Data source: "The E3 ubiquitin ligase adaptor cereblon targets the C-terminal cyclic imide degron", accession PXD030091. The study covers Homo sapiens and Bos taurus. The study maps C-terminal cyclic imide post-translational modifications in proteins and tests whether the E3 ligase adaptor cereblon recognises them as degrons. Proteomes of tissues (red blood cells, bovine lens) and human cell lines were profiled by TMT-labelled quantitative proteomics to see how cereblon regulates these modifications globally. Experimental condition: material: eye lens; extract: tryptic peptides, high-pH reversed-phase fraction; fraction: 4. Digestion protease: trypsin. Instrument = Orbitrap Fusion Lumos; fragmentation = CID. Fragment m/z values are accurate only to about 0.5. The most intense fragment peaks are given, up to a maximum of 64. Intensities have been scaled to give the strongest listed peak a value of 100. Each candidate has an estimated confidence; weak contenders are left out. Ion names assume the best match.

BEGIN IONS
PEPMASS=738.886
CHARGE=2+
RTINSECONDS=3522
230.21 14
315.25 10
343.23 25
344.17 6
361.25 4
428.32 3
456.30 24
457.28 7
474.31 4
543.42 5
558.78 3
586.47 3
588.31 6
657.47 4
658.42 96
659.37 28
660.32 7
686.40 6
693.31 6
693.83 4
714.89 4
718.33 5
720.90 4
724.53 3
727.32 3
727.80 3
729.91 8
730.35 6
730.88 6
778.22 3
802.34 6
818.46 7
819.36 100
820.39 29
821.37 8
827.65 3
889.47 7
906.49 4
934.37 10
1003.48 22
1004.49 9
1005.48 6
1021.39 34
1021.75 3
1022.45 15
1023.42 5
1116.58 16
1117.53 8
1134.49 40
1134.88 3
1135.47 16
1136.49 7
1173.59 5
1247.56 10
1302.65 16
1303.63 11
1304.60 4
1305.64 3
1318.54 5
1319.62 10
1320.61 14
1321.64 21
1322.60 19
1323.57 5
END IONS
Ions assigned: 361.25 y3 +GER; 474.31 y4 +I; 588.31 y5 +N; 659.37 y6 +A; 819.36 y7 +C(+57.02); 934.37 y8 +D; 1021.39 y9 +S; 1134.49 y10 +L; 343.23 b1 +(+229.16)-L; 456.30 b2 +L; 543.42 b3 +S; 658.42 b4 +D; 818.46 b5 +C(+57.02); 889.47 b6 +A; 1003.48 b7 +N; 1116.58 b8 +I; 1173.59 b9 +G; 1302.65 b10 +E; 802.34 y7-NH3; 315.25 a1; 428.32 a2; 729.91 prec-H2O^2; 660.32 y6 isotope; 820.39 y7 isotope; 1004.49 b7 isotope; 1303.63 b10 isotope
First choice: (+229.16)-LLSDC(+57.02)ANIGER - 0.99
PTMs: a TMT 6/10/11-plex tag on the N-terminus and carbamidomethylation on C5
Chemical formula: C58[13C]4H106N17[15N]O21S
Monoisotopic mass: 1475.7605 Da
Matched intensity: 67%
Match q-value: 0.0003
Protein match: Beta-crystallin A2 (CRYBA2, P26444)
Protein positions: 29-39
Taxon: Bos taurus
Precursor neutral mass: 1475.757 Da
Order not fixed by the main ion series: none